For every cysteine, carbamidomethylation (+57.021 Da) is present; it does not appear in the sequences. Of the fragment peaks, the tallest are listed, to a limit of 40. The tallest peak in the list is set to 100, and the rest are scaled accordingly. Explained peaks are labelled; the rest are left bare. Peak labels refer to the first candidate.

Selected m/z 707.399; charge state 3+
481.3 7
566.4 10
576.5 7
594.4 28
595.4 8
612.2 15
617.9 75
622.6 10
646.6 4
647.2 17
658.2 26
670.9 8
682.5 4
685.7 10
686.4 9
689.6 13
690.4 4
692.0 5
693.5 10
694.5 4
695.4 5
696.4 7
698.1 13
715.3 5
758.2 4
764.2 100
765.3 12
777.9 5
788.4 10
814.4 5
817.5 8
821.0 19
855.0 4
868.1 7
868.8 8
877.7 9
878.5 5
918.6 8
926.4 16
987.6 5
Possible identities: none found
Neutral mass: 2119.175 Da

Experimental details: In terms of species, the sample is from Mus musculus. Mass spectrometer: LTQ Orbitrap Elite. The fragment scans are low resolution (about ±0.5 m/z).